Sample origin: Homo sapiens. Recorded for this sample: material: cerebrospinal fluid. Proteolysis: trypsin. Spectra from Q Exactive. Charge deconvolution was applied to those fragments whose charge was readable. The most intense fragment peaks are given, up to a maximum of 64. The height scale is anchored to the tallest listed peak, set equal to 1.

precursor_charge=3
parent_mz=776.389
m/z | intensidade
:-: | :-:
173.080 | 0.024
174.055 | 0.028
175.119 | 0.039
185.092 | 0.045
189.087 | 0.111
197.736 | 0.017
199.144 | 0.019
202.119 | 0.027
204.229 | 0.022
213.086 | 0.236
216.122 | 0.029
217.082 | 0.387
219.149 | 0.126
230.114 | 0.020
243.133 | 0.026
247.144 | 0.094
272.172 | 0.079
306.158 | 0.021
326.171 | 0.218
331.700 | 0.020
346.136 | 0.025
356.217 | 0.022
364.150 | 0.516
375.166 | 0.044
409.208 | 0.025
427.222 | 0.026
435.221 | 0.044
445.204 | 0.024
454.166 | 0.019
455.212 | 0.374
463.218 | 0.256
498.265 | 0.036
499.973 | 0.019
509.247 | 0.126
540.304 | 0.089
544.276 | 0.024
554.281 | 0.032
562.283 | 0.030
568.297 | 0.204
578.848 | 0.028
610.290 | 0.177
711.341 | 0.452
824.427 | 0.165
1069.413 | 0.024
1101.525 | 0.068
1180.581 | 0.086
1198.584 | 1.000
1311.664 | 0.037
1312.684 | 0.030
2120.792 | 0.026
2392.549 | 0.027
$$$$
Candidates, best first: {"SEFVVPDLELPSW[Trp->Kynurenin]LTTGNYR": 0.90}
PTMs: oxidation to kynurenine on W13
Elemental formula: C106H159N25O34
Bond coverage: 12 of 19
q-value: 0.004
Protein: Ganglioside GM2 activator (GM2A, P17900)
Taxon: Homo sapiens
Measured neutral mass: 2326.145 Da
Residues the ladder does not order: S1-E2, P6-E9, S12-W13, G17-Y19
Peak assignments: 175.119 is y1 | 185.092 is internal PS | 189.087 is a2 | 199.144 is internal VV | 213.086 is internal PD | 217.082 is b2 | 219.149 is internal FV-CO | 243.133 is internal LE | 247.144 is internal FV | 326.171 is internal PDL | 346.136 is b3-H2O | 356.217 is internal LEL | 364.150 is b3 | 375.166 is internal PSW[Trp->Kynurenin] | 435.221 is a4 | 445.204 is b4-H2O | 455.212 is internal PDLE | 463.218 is b4 | 509.247 is y4 | 544.276 is b5-H2O | 562.283 is b5 | 568.297 is internal PDLEL | 610.290 is y5 | 711.341 is y6 | 824.427 is y7 | 1101.525 is y9 | 1180.581 is y10-H2O | 1198.584 is y10 | 1311.664 is y11